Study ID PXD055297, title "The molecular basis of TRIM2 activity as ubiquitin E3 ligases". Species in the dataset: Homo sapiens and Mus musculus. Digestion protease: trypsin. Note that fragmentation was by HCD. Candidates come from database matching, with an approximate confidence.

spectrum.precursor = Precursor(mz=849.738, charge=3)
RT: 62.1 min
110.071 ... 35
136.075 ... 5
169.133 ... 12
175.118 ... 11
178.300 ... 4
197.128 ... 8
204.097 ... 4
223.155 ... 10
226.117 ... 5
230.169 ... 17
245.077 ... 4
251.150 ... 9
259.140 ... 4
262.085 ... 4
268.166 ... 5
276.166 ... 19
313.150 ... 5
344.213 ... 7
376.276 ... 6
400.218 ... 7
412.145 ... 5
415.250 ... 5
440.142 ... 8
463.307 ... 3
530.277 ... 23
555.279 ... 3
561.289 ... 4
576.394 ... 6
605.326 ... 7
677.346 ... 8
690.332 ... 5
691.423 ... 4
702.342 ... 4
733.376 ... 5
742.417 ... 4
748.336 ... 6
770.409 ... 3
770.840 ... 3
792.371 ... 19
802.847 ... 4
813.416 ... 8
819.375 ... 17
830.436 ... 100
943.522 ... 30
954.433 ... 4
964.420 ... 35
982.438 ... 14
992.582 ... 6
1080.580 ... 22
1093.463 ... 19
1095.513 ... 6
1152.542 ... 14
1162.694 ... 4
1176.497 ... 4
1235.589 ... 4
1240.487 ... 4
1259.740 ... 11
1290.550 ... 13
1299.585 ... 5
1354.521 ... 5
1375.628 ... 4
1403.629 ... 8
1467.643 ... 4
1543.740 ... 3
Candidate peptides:
- (+229.16)-NADFDGDEM(+15.99)NLHLPQSLETR (prob. 0.99)
Modifications: a TMT 6/10/11-plex tag on the N-terminus and oxidation on M9
Chemical formula: C104[13C]4H168N29[15N]O39S
Explained intensity: 68%
Bond coverage: 15 of 19
Measured neutral mass: 2546.192 Da
Termini: one end was not made by the enzyme
Annotation:
Imm-H 110.071
y1 175.118
int(LH-CO) 223.155
int(PQ) 226.117
intact tag 230.169
int(DE) 245.077
int(LH) 251.150
y2-NH3 259.140
int(M(+15.99)N) 262.085
y2 276.166
int(PQS) 313.150
b1 344.213
b2 415.250
b3 530.277
int(PQSLE) 555.279
y5 605.326
b4 677.346
y6 733.376
b5 792.371
b12 2+ 802.847
y7-NH3 813.416
y7 830.436
y8 943.522
b7 964.420
y9 1080.580
b8 1093.463
b9-CH4SO 1176.497
b9 1240.487
b10-CH4SO 1290.550
b11-CH4SO 1403.629